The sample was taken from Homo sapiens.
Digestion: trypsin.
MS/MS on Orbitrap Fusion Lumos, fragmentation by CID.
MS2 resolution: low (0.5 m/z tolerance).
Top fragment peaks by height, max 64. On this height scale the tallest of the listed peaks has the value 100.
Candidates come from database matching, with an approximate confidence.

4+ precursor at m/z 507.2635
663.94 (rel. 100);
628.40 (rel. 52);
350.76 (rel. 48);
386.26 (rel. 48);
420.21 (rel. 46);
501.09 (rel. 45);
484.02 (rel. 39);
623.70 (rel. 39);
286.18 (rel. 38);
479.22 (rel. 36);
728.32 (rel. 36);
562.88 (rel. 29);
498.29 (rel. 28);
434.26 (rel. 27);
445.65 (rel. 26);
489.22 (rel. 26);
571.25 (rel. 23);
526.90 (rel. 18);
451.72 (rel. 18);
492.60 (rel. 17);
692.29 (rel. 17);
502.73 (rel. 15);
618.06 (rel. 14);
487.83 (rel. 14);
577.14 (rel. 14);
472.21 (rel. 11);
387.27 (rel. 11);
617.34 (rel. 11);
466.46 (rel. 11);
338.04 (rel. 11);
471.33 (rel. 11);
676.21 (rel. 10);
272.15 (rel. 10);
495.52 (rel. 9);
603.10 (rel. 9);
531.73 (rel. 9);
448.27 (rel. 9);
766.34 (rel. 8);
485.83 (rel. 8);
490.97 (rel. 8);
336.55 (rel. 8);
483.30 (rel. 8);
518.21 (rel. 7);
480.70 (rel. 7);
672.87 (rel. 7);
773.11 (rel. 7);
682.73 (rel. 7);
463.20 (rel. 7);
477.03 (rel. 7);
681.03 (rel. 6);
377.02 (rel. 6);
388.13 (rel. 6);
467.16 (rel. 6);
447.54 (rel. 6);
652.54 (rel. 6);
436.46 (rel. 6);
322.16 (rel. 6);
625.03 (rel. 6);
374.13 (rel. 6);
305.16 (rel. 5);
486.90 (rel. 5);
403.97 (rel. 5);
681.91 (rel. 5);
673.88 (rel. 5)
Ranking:
#1 (tmtpro)-EHEAMK(tmtpro)DELC(cam)R - 99%
Chemical formula: C72[13C]14H142N20[15N]4O27S2 | Matched intensity: 47% | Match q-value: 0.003 | Source protein: Microfibrillar-associated protein 5 (MFAP5, Q13361) | Position in protein: 131-141 | Organism: Homo sapiens | Order taken from the database: L9-R11
Assignments:
663.94 (rel. 100) <y8++>;
628.40 (rel. 52) <y7++>;
350.76 (rel. 48) <b3++>;
386.26 (rel. 48) <b4++>;
420.21 (rel. 46) <none>;
501.09 (rel. 45) <none>;
484.02 (rel. 39) <b7+++>;
623.70 (rel. 39) <none>;
286.18 (rel. 38) <b2++>;
479.22 (rel. 36) <none>;
728.32 (rel. 36) <y9++>;
562.88 (rel. 29) <y6++>;
498.29 (rel. 28) <none>;
434.26 (rel. 27) <b1>;
445.65 (rel. 26) <none>;
489.22 (rel. 26) <none>;
571.25 (rel. 23) <b2>;
526.90 (rel. 18) <none>;
451.72 (rel. 18) <b5++>;
492.60 (rel. 17) <none>;
692.29 (rel. 17) <y5>;
502.73 (rel. 15) <prec-H2O++++>;
618.06 (rel. 14) <none>;
487.83 (rel. 14) <none>;
577.14 (rel. 14) <y4>;
472.21 (rel. 11) <none>;
387.27 (rel. 11) <none>;
617.34 (rel. 11) <none>;
466.46 (rel. 11) <none>;
338.04 (rel. 11) <none>;
471.33 (rel. 11) <none>;
676.21 (rel. 10) <none>;
272.15 (rel. 10) <none>;
495.52 (rel. 9) <none>;
603.10 (rel. 9) <none>;
531.73 (rel. 9) <y10+++>;
448.27 (rel. 9) <y3>;
766.34 (rel. 8) <none>;
485.83 (rel. 8) <none>;
490.97 (rel. 8) <none>;
336.55 (rel. 8) <none>;
483.30 (rel. 8) <none>;
518.21 (rel. 7) <none>;
480.70 (rel. 7) <none>;
672.87 (rel. 7) <none>;
773.11 (rel. 7) <none>;
682.73 (rel. 7) <none>;
463.20 (rel. 7) <none>;
477.03 (rel. 7) <none>;
681.03 (rel. 6) <none>;
377.02 (rel. 6) <none>;
388.13 (rel. 6) <none>;
467.16 (rel. 6) <none>;
447.54 (rel. 6) <none>;
652.54 (rel. 6) <none>;
436.46 (rel. 6) <none>;
322.16 (rel. 6) <none>;
625.03 (rel. 6) <none>;
374.13 (rel. 6) <none>;
305.16 (rel. 5) <none>;
486.90 (rel. 5) <none>;
403.97 (rel. 5) <none>;
681.91 (rel. 5) <none>;
673.88 (rel. 5) <none>